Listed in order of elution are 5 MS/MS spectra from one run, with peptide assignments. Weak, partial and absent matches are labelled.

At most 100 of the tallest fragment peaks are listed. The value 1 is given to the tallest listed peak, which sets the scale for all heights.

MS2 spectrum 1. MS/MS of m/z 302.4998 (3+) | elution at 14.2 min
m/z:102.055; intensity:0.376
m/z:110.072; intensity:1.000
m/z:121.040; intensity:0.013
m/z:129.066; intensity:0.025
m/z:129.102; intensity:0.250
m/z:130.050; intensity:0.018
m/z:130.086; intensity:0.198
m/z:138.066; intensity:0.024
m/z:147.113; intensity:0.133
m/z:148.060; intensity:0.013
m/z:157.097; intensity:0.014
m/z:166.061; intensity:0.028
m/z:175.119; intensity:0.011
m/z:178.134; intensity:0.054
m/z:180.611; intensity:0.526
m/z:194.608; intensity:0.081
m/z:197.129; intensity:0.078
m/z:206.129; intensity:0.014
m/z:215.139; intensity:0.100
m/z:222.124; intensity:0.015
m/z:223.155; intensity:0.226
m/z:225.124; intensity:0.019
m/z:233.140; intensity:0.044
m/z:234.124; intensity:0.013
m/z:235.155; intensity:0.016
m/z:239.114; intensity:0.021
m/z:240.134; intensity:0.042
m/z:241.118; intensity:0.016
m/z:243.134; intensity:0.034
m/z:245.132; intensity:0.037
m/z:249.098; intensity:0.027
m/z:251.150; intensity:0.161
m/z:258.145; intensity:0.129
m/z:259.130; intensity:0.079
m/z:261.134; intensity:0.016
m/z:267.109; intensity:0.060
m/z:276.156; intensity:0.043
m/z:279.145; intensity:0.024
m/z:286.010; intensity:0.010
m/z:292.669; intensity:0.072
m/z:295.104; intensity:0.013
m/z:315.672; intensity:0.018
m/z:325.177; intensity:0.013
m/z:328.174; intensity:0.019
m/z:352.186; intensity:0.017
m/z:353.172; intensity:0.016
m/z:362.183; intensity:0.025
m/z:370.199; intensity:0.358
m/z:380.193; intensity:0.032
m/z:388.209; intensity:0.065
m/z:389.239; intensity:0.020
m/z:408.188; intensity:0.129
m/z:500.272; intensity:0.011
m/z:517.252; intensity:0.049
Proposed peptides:
1) HIHELEK (high)
Modified residues: none; Elemental formula: C40H64N12O12; Calculated monoisotopic mass: 904.4767 Da; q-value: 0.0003; Neutral mass: 904.478 Da
Peak identities:
* 147.113 = y1 +K
* 276.156 = y2 +E
* 389.239 = y3 +L
* 328.174 = y5^2 +HE
* 251.150 = b2 +HI
* 388.209 = b3 +H
* 194.608 = b3^2
* 517.252 = b4 +E
* 259.130 = b4^2
* 315.672 = b5^2 +L
* 380.193 = b6^2 +E
* 129.102 = y1-H2O
* 130.086 = y1-NH3
* 258.145 = y2-H2O
* 500.272 = y4-H2O
* 233.140 = b2-H2O
* 370.199 = b3-H2O
* 223.155 = a2
* 215.139 = internal EL-CO
* 225.124 = internal EL-H2O
* 239.114 = internal HE-CO
* 243.134 = internal EL
* 249.098 = internal HE-H2O
* 267.109 = internal HE
* 102.055 = E immonium
* 110.072 = H immonium

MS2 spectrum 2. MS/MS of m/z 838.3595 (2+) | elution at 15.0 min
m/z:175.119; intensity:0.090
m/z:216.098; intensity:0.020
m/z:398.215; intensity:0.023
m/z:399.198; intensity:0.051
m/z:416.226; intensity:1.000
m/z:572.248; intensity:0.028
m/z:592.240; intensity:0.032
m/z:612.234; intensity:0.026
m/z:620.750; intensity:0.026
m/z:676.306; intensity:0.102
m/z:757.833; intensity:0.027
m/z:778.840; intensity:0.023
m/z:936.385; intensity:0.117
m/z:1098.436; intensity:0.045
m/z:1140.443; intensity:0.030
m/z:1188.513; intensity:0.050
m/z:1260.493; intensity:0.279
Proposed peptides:
1) STRAC[Carbamidomethyl]TFENEDSMK (low)
Neutral mass: 1674.704 Da
Peak identities:
* 1260.493 = y10
* 416.226 = b4
* 398.215 = b4-H2O
* 399.198 = b4-NH3
* 936.385 = b8-NH3

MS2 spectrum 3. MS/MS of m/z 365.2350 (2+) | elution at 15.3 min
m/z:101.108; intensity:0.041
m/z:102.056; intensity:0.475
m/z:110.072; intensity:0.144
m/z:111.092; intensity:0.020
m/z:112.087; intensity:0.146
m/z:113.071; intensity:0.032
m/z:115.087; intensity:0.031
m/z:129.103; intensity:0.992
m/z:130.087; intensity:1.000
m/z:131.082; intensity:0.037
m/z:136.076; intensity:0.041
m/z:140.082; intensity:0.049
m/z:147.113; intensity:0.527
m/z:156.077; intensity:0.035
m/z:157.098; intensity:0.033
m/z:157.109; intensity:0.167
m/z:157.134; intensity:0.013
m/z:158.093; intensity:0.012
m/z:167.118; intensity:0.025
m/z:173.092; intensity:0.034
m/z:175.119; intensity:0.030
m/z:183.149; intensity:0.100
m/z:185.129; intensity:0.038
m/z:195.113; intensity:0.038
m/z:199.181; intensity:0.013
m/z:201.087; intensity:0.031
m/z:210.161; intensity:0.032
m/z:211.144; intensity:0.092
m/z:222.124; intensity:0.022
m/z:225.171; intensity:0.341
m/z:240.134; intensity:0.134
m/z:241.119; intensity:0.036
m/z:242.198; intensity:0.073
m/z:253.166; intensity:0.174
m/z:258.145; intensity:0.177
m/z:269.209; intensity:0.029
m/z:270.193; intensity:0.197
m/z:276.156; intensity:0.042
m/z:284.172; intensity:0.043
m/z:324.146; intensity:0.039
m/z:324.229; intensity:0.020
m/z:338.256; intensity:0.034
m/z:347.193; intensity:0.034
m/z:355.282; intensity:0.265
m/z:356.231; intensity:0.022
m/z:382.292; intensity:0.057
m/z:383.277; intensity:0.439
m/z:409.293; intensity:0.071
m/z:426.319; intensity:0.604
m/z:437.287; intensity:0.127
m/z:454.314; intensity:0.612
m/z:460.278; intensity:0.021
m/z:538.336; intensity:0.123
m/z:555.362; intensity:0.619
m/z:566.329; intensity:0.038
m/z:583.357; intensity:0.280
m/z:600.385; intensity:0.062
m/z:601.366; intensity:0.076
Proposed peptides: no reliable match
Neutral mass: 728.455 Da

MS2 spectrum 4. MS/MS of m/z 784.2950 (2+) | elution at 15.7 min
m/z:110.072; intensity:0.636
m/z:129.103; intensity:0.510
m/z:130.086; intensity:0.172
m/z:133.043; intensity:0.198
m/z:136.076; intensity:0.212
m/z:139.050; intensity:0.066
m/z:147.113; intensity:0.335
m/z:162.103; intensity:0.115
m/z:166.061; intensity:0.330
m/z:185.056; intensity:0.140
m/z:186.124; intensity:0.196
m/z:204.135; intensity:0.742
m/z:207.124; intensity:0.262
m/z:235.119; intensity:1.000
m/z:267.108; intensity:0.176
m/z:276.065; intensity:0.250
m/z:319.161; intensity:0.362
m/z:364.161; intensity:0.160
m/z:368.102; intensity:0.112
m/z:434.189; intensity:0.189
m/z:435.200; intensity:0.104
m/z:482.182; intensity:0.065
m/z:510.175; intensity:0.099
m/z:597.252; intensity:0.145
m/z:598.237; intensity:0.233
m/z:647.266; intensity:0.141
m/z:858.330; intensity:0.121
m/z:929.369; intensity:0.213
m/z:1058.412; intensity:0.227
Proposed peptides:
1) C[Carbamidomethyl]DPHEATC[Carbamidomethyl]YDDGK (high)
Modified residues: carbamidomethylation on C1 and carbamidomethylation on C8; Elemental formula: C62H90N18O26S2; Calculated monoisotopic mass: 1566.5715 Da; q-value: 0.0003; Neutral mass: 1566.575 Da
Peak identities:
* 147.113 = y1 +K
* 204.135 = y2 +G
* 319.161 = y3 +D
* 434.189 = y4 +D
* 597.252 = y5 +Y
* 858.330 = y7 +TC[Carbamidomethyl]
* 929.369 = y8 +A
* 1058.412 = y9 +E
* 598.237 = y10^2 +H
* 276.065 = b2 +C[Carbamidomethyl]D
* 510.175 = b4 +PH
* 129.103 = y1-H2O
* 130.086 = y1-NH3
* 186.124 = y2-H2O
* 133.043 = a1
* 482.182 = a4
* 207.124 = internal PH-CO
* 235.119 = internal PH
* 267.108 = internal HE
* 364.161 = internal PHE
* 435.200 = internal PHEA
* 110.072 = H immonium
* 136.076 = Y immonium

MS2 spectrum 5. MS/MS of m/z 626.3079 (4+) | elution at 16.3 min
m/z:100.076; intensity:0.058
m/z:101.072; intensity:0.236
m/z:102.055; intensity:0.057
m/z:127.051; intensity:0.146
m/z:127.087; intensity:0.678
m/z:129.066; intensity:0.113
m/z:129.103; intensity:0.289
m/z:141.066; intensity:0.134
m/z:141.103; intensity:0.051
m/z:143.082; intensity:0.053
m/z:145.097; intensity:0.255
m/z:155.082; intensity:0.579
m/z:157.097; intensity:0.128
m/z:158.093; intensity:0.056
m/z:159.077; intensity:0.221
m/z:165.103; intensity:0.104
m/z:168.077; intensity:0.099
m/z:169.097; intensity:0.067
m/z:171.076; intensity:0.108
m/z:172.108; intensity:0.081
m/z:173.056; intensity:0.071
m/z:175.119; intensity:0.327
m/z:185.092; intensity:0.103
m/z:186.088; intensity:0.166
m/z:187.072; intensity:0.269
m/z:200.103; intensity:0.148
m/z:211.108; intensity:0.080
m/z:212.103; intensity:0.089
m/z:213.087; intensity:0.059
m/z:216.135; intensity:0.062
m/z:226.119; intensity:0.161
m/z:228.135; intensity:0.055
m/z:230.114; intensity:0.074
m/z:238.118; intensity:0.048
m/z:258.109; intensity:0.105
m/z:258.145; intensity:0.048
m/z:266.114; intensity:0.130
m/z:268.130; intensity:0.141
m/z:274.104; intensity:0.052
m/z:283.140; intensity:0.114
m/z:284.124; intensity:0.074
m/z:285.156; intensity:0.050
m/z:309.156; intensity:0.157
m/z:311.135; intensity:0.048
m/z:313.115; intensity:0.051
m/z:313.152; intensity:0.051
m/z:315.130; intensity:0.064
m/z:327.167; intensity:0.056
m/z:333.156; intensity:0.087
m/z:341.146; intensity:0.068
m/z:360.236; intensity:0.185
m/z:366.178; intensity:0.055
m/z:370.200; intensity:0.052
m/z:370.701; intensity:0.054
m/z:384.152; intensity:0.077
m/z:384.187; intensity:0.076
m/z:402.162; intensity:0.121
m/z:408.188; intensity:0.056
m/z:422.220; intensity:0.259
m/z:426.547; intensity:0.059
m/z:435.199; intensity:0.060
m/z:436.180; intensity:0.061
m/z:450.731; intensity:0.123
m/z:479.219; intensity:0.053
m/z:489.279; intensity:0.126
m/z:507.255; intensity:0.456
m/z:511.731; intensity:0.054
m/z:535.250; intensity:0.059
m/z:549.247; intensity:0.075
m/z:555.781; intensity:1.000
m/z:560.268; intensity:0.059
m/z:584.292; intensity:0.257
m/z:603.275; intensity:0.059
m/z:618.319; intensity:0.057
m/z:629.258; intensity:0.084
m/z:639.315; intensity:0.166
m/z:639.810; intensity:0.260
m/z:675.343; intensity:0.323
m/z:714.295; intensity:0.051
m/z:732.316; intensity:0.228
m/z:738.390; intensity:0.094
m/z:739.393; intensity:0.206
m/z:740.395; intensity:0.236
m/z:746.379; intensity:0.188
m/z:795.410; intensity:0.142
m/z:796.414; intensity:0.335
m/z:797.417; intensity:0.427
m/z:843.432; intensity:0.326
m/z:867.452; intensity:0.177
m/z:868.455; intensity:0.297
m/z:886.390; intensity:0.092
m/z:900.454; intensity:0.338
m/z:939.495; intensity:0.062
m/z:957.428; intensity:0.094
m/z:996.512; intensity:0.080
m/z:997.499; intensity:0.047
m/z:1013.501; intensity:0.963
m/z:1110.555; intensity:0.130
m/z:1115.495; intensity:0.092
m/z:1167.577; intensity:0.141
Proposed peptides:
1) GDQGPKGETGPAGPQGAPGPAGEEGKR (fairly high)
Modified residues: none; Elemental formula: C103H164N34O39; Calculated monoisotopic mass: 2501.1895 Da; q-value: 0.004; Neutral mass: 2501.202 Da
Peak identities:
* 175.119 = y1 +R
* 360.236 = y3 +GK
* 489.279 = y4 +E
* 618.319 = y5 +E
* 675.343 = y6 +G
* 746.379 = y7 +A
* 843.432 = y8 +P
* 422.220 = y8^2
* 900.454 = y9 +G
* 450.731 = y9^2
* 997.499 = y10 +P
* 173.056 = b2 +GD
* 158.093 = y1-NH3
* 172.108 = y3-NH3^2
* 283.140 = b6-H2O^2
* 101.072 = Q immonium
* 102.055 = E immonium

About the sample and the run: This sample is of Mus musculus origin. The sample: material: plantaris tendon; genotype: wild type; treatment: mechanical overload; time: 14 days overload; extract: 4 M guanidine-HCl soluble fraction. Proteins were subjected to digestion with trypsin. Run on Q Exactive.